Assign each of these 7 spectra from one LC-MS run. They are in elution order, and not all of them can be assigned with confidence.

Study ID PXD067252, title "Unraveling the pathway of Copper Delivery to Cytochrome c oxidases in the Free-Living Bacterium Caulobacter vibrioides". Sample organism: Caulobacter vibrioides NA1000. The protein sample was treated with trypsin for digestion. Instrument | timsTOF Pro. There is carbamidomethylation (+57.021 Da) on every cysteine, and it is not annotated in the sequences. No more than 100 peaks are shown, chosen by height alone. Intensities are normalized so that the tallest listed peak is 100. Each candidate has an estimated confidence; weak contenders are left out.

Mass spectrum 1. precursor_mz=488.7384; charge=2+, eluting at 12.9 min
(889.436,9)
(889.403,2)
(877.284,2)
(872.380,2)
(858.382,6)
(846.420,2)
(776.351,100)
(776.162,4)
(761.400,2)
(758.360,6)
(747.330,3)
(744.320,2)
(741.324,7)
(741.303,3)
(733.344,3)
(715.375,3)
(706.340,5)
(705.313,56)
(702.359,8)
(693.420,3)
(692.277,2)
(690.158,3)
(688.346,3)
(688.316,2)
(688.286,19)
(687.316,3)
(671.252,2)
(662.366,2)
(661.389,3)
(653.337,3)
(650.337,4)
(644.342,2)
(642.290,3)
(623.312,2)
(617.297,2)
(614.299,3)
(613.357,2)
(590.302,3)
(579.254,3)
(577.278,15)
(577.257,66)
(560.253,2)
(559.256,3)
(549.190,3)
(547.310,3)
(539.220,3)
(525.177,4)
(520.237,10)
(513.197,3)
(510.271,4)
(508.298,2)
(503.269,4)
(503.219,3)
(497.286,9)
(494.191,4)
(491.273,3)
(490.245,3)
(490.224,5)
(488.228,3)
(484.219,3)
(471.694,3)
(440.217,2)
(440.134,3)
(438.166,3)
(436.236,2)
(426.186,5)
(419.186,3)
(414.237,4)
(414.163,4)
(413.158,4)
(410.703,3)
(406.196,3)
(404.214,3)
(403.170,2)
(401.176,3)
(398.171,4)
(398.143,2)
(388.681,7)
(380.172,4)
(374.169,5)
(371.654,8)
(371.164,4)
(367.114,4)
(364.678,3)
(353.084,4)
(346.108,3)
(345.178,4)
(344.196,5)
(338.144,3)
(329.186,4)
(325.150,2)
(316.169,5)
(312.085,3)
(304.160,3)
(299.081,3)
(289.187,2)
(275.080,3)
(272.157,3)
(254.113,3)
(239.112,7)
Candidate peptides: {"SLAQGESER": "99%"}
Explained peaks: y7 (776.351), y5 (577.257), y6 (705.313), y6-NH3 (688.286), y4 (520.237), y8 (889.436), y7 2+ (388.681), y3-NH3 (374.169), y7-NH3 2+ (380.172), y2 (304.160), b3 (272.157), b5-NH3 (440.217)

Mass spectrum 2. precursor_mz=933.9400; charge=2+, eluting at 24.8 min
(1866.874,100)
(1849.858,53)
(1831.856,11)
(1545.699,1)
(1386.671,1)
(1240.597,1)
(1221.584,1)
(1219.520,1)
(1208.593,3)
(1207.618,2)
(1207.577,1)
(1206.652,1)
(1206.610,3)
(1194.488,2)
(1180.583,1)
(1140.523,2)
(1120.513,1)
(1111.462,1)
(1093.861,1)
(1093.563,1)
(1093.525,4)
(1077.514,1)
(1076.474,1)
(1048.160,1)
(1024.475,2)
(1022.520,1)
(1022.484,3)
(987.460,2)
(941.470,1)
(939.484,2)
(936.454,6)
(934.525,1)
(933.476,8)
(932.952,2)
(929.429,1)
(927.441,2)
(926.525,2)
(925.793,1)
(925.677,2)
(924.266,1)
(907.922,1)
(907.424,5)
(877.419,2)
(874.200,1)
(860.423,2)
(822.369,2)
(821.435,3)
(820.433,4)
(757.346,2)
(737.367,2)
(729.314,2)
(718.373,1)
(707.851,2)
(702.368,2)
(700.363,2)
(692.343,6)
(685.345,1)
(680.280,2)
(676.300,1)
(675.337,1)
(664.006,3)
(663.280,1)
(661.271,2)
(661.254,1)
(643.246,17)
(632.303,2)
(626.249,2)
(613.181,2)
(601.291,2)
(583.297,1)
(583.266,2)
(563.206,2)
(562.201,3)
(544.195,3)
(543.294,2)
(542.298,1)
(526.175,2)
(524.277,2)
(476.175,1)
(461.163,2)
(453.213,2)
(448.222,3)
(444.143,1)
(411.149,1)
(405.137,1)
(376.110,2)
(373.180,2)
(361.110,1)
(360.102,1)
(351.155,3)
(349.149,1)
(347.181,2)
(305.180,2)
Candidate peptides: {"DEN[Deamidated]TTVIASDKPAAYDR": "95%"}
Explained peaks: prec (1866.874), b6-H2O (643.246), y6 (692.343), y10 (1093.525), y7 (820.433), b5 (562.201), y7 isotope (821.435), y11 (1206.610), y9 (1022.484), b5-H2O (544.195), y3 (453.213), y11 isotope (1207.618), b5 isotope (563.206), b6 (661.271), b14 2+ (707.851), b3 (360.102)

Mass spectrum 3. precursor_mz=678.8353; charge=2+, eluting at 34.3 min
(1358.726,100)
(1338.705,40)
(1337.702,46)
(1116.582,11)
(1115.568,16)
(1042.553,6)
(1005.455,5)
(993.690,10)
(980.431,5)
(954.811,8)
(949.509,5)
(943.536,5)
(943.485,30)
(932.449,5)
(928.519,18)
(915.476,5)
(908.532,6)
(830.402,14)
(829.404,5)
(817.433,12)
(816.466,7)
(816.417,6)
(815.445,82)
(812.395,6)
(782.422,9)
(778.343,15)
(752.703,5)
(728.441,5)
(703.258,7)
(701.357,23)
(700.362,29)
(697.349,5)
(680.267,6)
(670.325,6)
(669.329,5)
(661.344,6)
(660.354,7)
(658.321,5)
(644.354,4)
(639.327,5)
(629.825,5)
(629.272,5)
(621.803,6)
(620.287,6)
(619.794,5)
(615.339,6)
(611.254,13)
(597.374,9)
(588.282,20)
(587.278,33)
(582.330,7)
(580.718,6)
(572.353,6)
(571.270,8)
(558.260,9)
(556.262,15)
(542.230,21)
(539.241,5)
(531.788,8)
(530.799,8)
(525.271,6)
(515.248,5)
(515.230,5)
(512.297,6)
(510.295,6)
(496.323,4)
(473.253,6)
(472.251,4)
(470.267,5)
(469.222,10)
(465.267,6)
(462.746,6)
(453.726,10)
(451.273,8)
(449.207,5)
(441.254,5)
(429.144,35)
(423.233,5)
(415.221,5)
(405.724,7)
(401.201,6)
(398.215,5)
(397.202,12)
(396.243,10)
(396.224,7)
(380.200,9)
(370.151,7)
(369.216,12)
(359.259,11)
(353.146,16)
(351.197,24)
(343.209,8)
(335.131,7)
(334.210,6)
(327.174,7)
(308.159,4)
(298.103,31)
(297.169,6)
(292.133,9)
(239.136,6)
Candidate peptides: {"[Glu->pyro-Glu]-EGEMLSMTHVLK": "70%", "other": "30%"}
Explained peaks: y7 (815.445), b4 (429.144), b3 (298.103), b5 (542.230), y8 (928.519), b6-H2O (611.254), y3 (359.259), int(MTHV) (469.222), y5 (597.374), prec-NH3 2+ (670.325), y9-NH3 (1042.553), y4 (496.323)

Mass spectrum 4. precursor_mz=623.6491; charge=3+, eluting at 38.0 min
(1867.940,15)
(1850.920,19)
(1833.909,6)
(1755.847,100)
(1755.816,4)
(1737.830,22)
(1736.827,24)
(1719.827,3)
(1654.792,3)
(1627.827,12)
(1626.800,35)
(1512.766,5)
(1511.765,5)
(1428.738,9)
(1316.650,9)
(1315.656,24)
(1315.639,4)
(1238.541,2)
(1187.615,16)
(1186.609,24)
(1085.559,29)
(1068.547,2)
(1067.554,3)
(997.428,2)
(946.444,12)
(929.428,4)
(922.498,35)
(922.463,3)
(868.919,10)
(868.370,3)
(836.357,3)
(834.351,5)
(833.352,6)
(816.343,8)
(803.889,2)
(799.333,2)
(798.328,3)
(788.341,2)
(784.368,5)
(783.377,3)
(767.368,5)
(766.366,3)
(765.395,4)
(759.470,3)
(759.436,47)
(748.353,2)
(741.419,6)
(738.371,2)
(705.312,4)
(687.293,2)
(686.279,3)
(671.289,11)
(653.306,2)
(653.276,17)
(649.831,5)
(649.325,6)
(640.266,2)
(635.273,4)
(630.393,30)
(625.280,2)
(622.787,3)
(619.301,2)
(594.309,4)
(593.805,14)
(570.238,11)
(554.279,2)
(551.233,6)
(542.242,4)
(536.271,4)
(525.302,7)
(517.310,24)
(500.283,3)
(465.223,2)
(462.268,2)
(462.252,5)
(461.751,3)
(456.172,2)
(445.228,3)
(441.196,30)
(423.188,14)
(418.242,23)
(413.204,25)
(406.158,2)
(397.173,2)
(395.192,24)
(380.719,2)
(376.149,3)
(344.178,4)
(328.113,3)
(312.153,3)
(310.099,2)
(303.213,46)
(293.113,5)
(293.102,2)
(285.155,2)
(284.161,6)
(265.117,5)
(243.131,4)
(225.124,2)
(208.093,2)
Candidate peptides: {"LQ[Ammonia-loss]DTIETYYELVDKR": "75%", "other": "25%"}
Explained peaks: y14 (1755.847), y6 (759.436), y2 (303.213), y13-H2O (1626.800), y7 (922.498), b4 (441.196), y5 (630.393), y8 (1085.559), a4 (413.204), y10 (1315.656), y9 (1186.609), y4 (517.310), y3 (418.242), y9 isotope (1187.615), y9 2+ (593.805), b4-H2O (423.188), y10 isotope (1316.650), y11 (1428.738), y10-H2O 2+ (649.325), y6-H2O (741.419), y12-H2O (1511.765), y12-H2O isotope (1512.766), y10-H2O 2+ isotope (649.831), b7 (784.368), int(TY) (265.117), int(YE) (293.113), y9 2+ isotope (594.309), b8-H2O (929.428), b5-H2O (536.271), int(TIE) (344.178), y12 2+ (765.395), int(Q[Ammonia-loss]DT) (328.113), y8-H2O (1067.554), b7-H2O (766.366), a3 (312.153), y4-NH3 (500.283), y7 2+ (461.751), int(TIET) (445.228), b5 (554.279), b2 (225.124), int(YYE) (456.172), b2-NH3 (208.093)

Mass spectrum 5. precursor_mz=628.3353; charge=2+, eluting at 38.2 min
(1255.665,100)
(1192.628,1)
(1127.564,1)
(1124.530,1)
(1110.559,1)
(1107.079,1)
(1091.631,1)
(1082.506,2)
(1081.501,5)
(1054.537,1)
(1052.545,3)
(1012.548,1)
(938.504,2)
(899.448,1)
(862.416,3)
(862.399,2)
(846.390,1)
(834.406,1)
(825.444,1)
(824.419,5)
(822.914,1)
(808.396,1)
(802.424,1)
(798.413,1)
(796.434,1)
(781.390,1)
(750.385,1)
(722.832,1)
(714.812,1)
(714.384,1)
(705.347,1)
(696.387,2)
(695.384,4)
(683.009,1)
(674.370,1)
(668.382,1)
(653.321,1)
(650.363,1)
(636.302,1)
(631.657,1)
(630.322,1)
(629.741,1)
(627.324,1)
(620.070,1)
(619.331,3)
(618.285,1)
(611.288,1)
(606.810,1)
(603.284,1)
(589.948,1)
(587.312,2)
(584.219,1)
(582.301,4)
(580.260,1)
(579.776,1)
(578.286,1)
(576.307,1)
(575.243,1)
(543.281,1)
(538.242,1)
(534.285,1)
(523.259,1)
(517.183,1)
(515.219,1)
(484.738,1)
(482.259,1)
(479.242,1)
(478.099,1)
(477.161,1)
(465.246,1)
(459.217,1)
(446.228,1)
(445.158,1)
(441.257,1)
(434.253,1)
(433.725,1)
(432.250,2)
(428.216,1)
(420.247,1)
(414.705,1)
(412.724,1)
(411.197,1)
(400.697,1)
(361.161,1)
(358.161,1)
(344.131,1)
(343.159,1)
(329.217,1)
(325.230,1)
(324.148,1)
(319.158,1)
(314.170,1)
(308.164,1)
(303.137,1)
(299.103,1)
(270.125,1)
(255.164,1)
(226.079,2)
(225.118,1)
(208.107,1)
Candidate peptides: {"RPEAGAIELDGK": "80%", "other": "20%"}
Explained peaks: prec (1255.665), b8 (824.419), b6 (582.301), b7 (695.384), b10 (1052.545), prec-H2O 2+ (619.331), b7 isotope (696.387), y4 (432.250), y5-H2O (543.281), y3 (319.158), y8 (802.424), b8 2+ (412.724), a8 (796.434), y6 (674.370)

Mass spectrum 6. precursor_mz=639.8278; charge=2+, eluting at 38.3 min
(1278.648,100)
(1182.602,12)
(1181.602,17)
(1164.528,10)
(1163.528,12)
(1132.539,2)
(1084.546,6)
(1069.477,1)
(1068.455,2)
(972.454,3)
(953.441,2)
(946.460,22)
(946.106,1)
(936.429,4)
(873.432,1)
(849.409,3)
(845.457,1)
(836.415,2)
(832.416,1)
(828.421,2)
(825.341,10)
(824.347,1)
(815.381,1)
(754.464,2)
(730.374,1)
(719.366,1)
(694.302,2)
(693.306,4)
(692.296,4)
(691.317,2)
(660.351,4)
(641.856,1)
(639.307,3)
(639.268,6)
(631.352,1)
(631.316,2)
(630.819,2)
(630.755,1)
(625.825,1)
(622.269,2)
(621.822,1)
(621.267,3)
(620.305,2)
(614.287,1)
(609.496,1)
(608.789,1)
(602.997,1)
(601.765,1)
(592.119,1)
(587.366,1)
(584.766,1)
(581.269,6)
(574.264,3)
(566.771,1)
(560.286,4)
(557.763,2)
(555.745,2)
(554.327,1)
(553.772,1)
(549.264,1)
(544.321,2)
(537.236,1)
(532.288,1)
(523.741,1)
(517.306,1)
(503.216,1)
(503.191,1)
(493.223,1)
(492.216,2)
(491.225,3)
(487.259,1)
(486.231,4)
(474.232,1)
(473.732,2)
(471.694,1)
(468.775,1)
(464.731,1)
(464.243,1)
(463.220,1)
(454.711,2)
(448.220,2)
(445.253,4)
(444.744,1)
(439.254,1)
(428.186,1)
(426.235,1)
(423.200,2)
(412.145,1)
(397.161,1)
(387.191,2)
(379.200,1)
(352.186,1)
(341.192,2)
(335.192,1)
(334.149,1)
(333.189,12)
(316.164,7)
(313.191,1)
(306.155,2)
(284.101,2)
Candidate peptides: {"PPIHDVATDWK": "99%"}
Explained peaks: prec (1278.648), b9 (946.460), y10 (1181.602), y2 (333.189), y10 isotope (1182.602), y2-NH3 (316.164), y9 (1084.546), b5 (560.286), y8 2+ (486.231), b4 (445.253), b10 (1132.539), y5 (620.305), prec-NH3 2+ (631.316), int(HDVA) (423.200), prec-H2O 2+ (630.819), y8-H2O (953.441), b9 2+ (473.732), y3 (448.220), b10-H2O 2+ (557.763), b9-H2O 2+ (464.731), b7 (730.374), b9 2+ isotope (474.232), b10 2+ (566.771), y4 (549.264), a5 (532.288), y6 (719.366)

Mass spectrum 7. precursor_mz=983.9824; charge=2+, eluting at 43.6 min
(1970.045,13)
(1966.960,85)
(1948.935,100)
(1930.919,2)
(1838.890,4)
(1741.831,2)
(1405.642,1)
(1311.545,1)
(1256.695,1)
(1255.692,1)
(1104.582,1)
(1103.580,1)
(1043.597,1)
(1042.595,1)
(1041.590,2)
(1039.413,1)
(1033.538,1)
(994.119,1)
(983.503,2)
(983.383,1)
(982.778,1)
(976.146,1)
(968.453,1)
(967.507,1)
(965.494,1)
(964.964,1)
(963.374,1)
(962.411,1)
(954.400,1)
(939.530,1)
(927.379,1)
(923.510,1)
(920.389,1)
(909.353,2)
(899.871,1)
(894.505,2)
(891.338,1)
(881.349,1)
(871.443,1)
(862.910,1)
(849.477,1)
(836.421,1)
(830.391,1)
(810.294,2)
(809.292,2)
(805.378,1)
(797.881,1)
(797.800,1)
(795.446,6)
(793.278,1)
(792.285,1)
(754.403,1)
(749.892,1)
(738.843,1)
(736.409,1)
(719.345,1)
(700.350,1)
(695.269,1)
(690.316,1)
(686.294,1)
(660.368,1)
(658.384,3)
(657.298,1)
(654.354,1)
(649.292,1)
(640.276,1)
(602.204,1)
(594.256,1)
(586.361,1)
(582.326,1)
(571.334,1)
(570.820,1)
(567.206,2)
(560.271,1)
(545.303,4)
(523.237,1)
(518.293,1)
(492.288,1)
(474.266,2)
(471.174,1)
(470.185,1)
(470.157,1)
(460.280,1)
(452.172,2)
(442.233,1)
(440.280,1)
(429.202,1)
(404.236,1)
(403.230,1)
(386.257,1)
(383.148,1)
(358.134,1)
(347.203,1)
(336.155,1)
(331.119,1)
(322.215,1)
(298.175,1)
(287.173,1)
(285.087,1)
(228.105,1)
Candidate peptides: {"QPEDGGQDVFVHIAAVER": "90%"}
Explained peaks: prec (1966.960), y7 (795.446), y5 (545.303), y17 (1838.890), y6 (658.384), b8-H2O (809.292), b9-NH3 (909.353), y9 (1041.590), y8 (894.505), b8-H2O isotope (810.294), y4 (474.266), y16 (1741.831), b6-NH3 (567.206), b4-H2O (452.172), y3 (403.230), b13-NH3 (1405.642), b4 (470.185), b7-NH3 (695.269), y16 2+ (871.443), y10 2+ (570.820), y11 isotope (1256.695), y9 isotope (1042.595), y11 (1255.692), b14-NH3 2+ (738.843), y16-NH3 2+ (862.910)